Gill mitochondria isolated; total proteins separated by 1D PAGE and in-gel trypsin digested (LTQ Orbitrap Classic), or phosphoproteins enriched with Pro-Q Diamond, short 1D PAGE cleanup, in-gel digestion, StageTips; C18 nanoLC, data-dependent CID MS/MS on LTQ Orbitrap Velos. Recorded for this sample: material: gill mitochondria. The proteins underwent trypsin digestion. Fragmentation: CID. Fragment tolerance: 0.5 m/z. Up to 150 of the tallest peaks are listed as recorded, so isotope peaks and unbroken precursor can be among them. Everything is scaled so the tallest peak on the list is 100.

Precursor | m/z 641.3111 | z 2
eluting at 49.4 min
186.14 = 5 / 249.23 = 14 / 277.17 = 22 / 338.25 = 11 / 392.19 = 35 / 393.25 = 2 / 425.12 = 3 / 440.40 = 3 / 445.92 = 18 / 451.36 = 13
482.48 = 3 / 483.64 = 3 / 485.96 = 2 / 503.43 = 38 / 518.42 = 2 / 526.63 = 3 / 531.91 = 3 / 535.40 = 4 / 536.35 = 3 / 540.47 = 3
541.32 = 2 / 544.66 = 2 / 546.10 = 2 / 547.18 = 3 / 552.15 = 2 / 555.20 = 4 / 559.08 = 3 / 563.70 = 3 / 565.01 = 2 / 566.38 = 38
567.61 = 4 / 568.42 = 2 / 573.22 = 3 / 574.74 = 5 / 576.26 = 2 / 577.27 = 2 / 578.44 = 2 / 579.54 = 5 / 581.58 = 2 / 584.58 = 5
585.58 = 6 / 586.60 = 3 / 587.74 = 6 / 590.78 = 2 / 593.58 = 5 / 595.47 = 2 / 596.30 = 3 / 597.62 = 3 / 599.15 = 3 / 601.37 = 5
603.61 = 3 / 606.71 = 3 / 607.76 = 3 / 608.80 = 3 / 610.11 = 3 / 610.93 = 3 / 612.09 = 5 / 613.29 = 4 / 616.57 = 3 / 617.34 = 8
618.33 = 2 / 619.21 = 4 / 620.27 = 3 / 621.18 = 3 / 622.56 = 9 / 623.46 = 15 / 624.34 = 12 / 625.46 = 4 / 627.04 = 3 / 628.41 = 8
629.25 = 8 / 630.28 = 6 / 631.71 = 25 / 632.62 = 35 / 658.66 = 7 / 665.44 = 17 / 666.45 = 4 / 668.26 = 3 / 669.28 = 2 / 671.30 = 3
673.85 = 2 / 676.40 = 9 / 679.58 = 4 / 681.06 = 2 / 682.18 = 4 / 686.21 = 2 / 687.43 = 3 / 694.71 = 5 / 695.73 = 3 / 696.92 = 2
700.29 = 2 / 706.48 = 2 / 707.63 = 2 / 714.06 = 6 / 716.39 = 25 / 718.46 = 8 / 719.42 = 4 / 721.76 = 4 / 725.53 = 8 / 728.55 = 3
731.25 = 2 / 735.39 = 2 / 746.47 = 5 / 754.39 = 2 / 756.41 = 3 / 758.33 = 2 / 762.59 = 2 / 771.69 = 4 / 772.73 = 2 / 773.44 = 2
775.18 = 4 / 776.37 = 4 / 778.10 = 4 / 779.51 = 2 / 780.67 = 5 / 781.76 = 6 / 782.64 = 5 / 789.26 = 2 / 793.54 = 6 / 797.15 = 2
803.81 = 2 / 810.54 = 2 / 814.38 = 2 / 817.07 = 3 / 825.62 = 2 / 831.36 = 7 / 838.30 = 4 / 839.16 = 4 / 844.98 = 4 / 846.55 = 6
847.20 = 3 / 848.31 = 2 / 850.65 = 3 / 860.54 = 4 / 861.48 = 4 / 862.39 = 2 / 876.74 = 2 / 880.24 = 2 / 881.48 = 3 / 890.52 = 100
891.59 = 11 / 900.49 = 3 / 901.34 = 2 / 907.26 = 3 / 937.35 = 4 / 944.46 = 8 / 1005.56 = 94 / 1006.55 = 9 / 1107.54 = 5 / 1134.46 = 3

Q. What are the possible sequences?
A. FEDPQVDLYR [99%]

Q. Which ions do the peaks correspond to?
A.
890.52 y7
1005.56 y8
566.38 y4
503.43 y8^2
392.19 b3
632.62 precursor-H2O^2
716.39 b6
277.17 b2
445.92 y7^2
665.44 y5
249.23 a2
451.36 y3
338.25 y2
891.59 y7 iso1
1006.55 y8 iso1
944.46 b8
617.34 b5
831.36 b7
793.54 y6
1107.54 b9
666.45 y5 iso1
393.25 b3 iso1
814.38 b7-NH3
618.33 b5 iso1

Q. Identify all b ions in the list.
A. b2, b3, b5, b6, b7, b8 and b9.

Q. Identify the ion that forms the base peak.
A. The identity of the m/z 890.52 peak is y7: the last 7 residues (PQVDLYR), charge 1+.

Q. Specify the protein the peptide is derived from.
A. Hypoxia up-regulated protein 1 (CGI_10027129, K1QBF7), residues 112 to 121; the same sequence is also encoded elsewhere (other genes: 1).

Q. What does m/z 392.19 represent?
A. The ion observed at m/z 392.19 is b3. It represents the first 3 residues (FED), charge 1+.